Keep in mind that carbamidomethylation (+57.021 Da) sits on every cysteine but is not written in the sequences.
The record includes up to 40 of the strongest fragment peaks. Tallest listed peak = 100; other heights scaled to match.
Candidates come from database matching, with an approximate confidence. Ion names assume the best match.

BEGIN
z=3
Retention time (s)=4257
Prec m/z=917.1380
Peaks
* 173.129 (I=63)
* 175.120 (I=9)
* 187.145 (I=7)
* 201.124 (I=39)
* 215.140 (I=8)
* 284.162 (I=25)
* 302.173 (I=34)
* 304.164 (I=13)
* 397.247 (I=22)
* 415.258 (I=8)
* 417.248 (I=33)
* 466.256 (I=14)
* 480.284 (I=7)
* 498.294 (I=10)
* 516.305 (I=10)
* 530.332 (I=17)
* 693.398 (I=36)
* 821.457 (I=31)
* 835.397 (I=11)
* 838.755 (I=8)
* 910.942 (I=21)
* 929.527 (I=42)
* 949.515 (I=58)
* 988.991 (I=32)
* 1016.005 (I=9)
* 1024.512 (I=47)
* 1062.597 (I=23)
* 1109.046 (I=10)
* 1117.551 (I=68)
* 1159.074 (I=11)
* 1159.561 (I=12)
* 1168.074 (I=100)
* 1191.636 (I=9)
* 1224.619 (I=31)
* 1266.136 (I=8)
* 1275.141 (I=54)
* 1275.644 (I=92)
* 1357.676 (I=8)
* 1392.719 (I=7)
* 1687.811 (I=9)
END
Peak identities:
- 175.120: y1 +R
- 304.164: y2 +E
- 417.248: y3 +L
- 530.332: y4 +I
- 693.398: y5 +Y
- 821.457: y6 +Q
- 949.515: y7 +Q
- 1062.597: y8 +I
- 1191.636: y9 +E
- 1392.719: y12 +GGS
- 910.942: y16^2
- 988.991: y17^2 +R
- 1024.512: y18^2 +A
- 1117.551: y19^2 +W
- 1168.074: y20^2 +T
- 1224.619: y21^2 +L
- 1275.141: y22^2 +T
- 201.124: b2 +SI
- 302.173: b3 +T
- 415.258: b4 +L
- 516.305: b5 +T
- 929.527: b8 +WAR
- 1357.676: b12
- 1687.811: b16
- 466.256: y7-H2O^2
- 1016.005: y18-NH3^2
- 1109.046: y19-NH3^2
- 1159.074: y20-H2O^2
- 1159.561: y20-NH3^2
- 1266.136: y22-H2O^2
- 284.162: b3-H2O
- 397.247: b4-H2O
- 498.294: b5-H2O
- 835.397: b16-H2O^2
- 173.129: a2
- 187.145: int. IT-CO
- 215.140: int. IT
- 1275.644: y22^2 iso1
Potential peptides:
- SITLTWARPESDGGSEIQQYILER [0.99]
Modifications: none; Molecular formula: C120H189N33O41; Precursor error: +7.4 ppm; Explained intensity: 99%; Bonds covered: 17 of 23; From protein: Titin (TTN, Q8WZ42); Location: 29094-29117; Observed mass: 2748.392 Da

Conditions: Origin (species): Homo sapiens. Sample conditions: clinical group: histologically normal; time: adult; material: heart; extract: basic reversed-phase peptide fractionation; method: basic reversed-phase fractionation, LTQ Orbitrap Velos; fraction: 20. Fragmentation technique: HCD.